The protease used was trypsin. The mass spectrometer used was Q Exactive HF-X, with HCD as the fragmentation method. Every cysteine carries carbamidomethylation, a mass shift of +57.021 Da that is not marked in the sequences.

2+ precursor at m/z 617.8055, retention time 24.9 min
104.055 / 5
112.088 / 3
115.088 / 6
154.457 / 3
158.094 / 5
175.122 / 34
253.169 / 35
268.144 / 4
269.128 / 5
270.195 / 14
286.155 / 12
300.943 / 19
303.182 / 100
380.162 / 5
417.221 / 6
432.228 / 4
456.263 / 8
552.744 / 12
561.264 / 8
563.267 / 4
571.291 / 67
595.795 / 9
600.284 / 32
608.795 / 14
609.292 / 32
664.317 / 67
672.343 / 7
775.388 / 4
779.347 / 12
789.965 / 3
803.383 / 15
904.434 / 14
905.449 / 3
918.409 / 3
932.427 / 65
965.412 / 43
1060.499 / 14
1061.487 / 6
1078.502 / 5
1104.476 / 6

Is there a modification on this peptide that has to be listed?
No modification to report.

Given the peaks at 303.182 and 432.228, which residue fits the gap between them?
It works out to 129.046, which fits glutamate (E) (residue mass 129.043).

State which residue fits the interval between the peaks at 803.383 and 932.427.
Here the gap is 129.044, a match for glutamate (E) with its residue mass of 129.043.

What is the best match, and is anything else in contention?
* LRGEDTMEQR | secure, 99%

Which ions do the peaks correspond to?
303.182 y2+, 571.291 b5+, 664.317 y5+, 932.427 b8+, 965.412 y8+, 253.169 b2-NH3+, 175.122 y1+, 609.292 parent-NH3++, 803.383 b7+, 904.434 a8+, 608.795 parent-H2O++, 270.195 b2+, 552.744 y9-NH3++, 779.347 y6+, 286.155 y2-NH3+, 456.263 b4+, 561.264 y9++, 672.343 b6+, 158.094 y1-NH3+, 104.055 imm. M, 432.228 y3+, 563.267 y4+, 775.388 a7+, 112.088 imm. R-NH3

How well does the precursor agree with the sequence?
The calculated m/z is 617.7959, so the error is +15.6 ppm.